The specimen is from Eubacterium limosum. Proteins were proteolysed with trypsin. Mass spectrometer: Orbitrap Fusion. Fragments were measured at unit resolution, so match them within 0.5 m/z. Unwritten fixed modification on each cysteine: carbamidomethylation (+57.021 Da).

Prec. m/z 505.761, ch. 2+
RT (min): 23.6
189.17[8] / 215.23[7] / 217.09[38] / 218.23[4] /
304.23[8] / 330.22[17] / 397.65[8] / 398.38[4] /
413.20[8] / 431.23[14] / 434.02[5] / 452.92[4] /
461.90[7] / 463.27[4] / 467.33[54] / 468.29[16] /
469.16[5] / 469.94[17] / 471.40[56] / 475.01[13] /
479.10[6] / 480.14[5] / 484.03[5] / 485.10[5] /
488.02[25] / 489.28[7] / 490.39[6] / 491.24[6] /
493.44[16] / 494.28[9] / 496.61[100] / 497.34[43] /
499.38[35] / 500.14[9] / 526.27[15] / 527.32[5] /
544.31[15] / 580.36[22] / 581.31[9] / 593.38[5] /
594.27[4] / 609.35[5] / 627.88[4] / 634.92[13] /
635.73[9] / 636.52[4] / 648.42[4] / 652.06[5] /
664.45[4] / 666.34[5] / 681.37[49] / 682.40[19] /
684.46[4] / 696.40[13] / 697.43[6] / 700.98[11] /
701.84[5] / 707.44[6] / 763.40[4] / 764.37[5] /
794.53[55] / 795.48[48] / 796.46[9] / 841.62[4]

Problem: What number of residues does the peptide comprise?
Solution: The peptide is 8 residues long.

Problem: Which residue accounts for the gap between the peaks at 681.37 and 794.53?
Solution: Gap 113.16: leucine or isoleucine (L/I), residue mass 113.08.

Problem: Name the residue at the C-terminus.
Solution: Arginine (R).

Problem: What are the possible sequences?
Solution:
1. SELTLYER, high

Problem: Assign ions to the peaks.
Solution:
a2 189.17
b2 217.09
y2 304.23
b3 330.22
b4-H2O 413.20
b4 431.23
y3 467.33
y3+i 468.29
prec-H2O²⁺ 496.61
b5-H2O 526.27
b5-H2O+i 527.32
b5 544.31
y4 580.36
y4+i 581.31
y5-NH3 664.45
y5 681.37
y5+i 682.40
b6 707.44
y6 794.53

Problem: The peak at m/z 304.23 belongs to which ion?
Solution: m/z 304.23 is y2: the last 2 residues (ER), charge 1+.